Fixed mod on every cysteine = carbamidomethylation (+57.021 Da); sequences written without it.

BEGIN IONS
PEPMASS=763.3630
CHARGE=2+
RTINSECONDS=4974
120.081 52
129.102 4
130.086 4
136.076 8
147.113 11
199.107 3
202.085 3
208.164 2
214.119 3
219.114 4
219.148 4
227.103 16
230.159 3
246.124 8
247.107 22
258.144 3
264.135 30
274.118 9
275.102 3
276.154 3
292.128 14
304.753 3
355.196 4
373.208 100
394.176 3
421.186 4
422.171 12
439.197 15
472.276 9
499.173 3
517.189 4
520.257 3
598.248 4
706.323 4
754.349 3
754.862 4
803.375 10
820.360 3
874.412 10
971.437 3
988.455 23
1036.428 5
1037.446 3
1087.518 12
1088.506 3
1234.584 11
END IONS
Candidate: QYFVNADDTVPEK (near certain, 99%)
Mods: none; Elemental formula: C68H100N16O24; Error: +1.2 ppm; Share of listed intensity explained: 84%; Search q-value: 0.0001; Measured neutral mass: 1524.711 Da
Fragment assignments: y1+ = 147.113 | y2+ = 276.154 | y3+ = 373.208 | y4+ = 472.276 | y7+ = 803.375 | y8+ = 874.412 | y9+ = 988.455 | y10+ = 1087.518 | y11+ = 1234.584 | b2+ = 292.128 | b3+ = 439.197 | y1-H2O+ = 129.102 | y1-NH3+ = 130.086 | y2-H2O+ = 258.144 | y3-H2O+ = 355.196 | y9-NH3+ = 971.437 | b2-H2O+ = 274.118 | b2-NH3+ = 275.102 | b3-H2O+ = 421.186 | b3-NH3+ = 422.171 | b4-H2O+ = 520.257 | b6-NH3+ = 706.323 | b7-H2O+ = 820.360 | b9-H2O+ = 1036.428 | a2+ = 264.135 | parent-H2O++ = 754.349 | PE-CO internal = 199.107 | VN internal = 214.119 | PE internal = 227.103 | Imm-F = 120.081 | Imm-Y = 136.076

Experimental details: Digested with trypsin. Instrument | Q Exactive.